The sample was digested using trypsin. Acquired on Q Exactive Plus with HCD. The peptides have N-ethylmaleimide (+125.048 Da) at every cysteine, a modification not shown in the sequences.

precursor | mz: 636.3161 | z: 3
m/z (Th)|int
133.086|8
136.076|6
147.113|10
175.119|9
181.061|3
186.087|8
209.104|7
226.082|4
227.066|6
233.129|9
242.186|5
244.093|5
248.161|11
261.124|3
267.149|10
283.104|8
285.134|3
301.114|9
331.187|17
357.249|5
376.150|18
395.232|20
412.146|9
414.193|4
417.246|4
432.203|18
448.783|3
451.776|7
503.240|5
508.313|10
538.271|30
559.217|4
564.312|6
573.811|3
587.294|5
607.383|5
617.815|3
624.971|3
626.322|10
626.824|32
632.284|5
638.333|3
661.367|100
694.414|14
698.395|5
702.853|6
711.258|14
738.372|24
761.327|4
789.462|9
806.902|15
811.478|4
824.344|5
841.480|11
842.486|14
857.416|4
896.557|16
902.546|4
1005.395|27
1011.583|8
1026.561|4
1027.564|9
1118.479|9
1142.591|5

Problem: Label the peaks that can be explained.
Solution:
175.119: y1
417.246: y3
564.312: y4
661.367: y5
331.187: y5++
789.462: y6
395.232: y6++
902.546: y7
451.776: y7++
573.811: y9++
638.333: y10++
702.853: y11++
738.372: y12++
806.902: y13++
538.271: y13+++
587.294: y14+++
432.203: b3
503.240: b4
632.284: b5
761.327: b6
1005.395: b8
1118.479: b9
414.193: b3-H2O
267.149: a2
209.104: internal HA
242.186: internal IK
285.134: internal FH

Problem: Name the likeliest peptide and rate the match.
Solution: FFHAEEEDIKPFLER - 0.99
Likely also present: QDGQFSVLFTK [z=2] - y1 147.113, b2 244.093, y2 248.161, b3 301.114, y4 508.313, y5 607.383, y6 694.414, y7 841.480, y9 1026.561